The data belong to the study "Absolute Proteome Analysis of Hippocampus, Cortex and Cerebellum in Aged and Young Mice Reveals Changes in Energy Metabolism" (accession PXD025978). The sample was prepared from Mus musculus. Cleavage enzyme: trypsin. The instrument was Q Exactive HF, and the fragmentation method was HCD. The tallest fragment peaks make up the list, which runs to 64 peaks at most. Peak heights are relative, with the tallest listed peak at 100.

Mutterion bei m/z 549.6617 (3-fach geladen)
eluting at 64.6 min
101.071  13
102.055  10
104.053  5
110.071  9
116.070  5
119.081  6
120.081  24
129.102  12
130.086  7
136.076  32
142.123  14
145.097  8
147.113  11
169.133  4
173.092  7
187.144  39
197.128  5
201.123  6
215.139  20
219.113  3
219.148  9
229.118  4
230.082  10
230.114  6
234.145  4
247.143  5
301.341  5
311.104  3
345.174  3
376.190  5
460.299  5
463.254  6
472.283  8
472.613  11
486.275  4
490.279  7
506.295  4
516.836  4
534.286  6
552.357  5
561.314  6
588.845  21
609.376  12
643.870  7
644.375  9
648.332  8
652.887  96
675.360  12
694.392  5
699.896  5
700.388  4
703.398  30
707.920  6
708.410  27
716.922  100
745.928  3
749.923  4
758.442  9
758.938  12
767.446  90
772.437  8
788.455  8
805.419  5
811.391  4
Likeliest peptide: ITQSNAILRYLARK [65%]; else ITQSNAILRYIARK [35%]
I/L variants: identical fragment masses.
Observed mass: 1645.963 Da
Annotation for the first candidate:
mz,ion
101.071,immonium Q
129.102,y1-H2O
130.086,y1-NH3
136.076,immonium Y
147.113,y1
187.144,a2
197.128,b2-H2O
215.139,b2
230.114,internal TQ
460.299,y7^2
516.836,y8^2
552.357,y9^2
609.376,y10^2
644.375,y11-NH3^2
652.887,y11^2
707.920,y12-H2O^2
708.410,y12-NH3^2
716.922,y12^2
758.442,y13-H2O^2
758.938,y13-NH3^2
767.446,y13^2
Probable co-eluting peptide: FVEVMTEYNATQSK, 3+, precursor 549.60. Ions: y2 234.145, b2 247.143, b3 376.190, y4 463.254, y5 534.286, y6 648.332, y7 811.391